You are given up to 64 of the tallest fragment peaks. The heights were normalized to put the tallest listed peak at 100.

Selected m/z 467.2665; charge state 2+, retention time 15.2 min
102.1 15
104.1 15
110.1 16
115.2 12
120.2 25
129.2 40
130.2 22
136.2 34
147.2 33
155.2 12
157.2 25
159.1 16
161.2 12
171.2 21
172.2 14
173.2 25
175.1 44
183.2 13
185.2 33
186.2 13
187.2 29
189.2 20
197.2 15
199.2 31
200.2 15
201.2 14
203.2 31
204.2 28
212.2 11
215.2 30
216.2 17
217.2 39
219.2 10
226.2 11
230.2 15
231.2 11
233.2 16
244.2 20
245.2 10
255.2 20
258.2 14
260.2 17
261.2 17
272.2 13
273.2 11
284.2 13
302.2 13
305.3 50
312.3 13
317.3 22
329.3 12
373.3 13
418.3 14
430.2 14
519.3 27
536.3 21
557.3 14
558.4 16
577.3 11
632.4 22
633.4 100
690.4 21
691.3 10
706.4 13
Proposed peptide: SDVITITGK 0.99
Chemical formula: C40H72N10O15
Calculated mass: 932.5179 Da
Mass error: +0.6 ppm
Intensity explained: 27%
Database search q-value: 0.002
Protein match: Vigilin (412111, A0A7M7GQV2)
Residues: 599-607
Peak assignments: y(1) = 147.2, y(2) = 204.2, y(3) = 305.3, y(4) = 418.3, y(5) = 519.3, y(5)^2 = 260.2, y(6) = 632.4, b(2) = 203.2, b(3) = 302.2, y(1)-H2O = 129.2, y(2)-NH3 = 187.2, b(3)-H2O = 284.2, a(2) = 175.1

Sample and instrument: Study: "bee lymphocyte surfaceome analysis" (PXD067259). This sample is of Apis mellifera origin. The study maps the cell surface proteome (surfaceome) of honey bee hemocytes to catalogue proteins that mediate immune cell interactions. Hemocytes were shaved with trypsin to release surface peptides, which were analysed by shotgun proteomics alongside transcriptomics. Conditions of this sample: material: hemocytes; extract: cell-surface tryptic shaving peptides. Digestion was done with trypsin. MS/MS on Orbitrap Exploris 240, fragmentation by HCD. Fragment m/z values are accurate only to about 0.5.